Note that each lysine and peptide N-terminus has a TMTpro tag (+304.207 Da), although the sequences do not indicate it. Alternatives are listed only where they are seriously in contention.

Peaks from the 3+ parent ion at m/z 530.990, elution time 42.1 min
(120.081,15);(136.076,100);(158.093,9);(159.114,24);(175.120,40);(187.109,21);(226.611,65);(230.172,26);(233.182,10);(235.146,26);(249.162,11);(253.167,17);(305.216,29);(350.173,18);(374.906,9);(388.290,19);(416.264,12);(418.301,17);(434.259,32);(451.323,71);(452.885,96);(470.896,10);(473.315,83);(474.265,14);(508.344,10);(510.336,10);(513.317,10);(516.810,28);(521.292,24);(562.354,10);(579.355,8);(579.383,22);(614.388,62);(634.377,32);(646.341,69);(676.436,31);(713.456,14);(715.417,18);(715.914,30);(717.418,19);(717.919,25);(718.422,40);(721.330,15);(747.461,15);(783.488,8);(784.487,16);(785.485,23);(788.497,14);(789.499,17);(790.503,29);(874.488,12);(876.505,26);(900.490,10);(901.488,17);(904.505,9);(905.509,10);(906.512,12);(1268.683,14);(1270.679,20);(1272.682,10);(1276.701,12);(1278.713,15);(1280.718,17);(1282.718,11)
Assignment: EPDIRPQK
Confidence: 98%
Modifications: only the fixed ones; Molecular formula: C58[13C]14H121N15[15N]4O20; Cleavages seen: 5 of 7; From protein: BRO1 domain-containing protein BROX (Brox, Q8K2Q7); Residues: 397-404; Neutral mass: 1589.948 Da; Order taken from the database: P2-D3, I4-R5
Matched peaks: 451.323 (y1), 579.383 (y2), 676.436 (y3), 473.315 (y5++), 579.355 (y7++), 434.259 (b1), 646.341 (b3), 562.354 (y2-NH3), 305.216 (cleaved tag)

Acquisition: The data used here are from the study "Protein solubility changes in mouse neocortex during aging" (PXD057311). The sample material stems from Mus musculus. Enzymatic digestion was performed using trypsin. Run on Orbitrap Exploris 480, fragmented with HCD.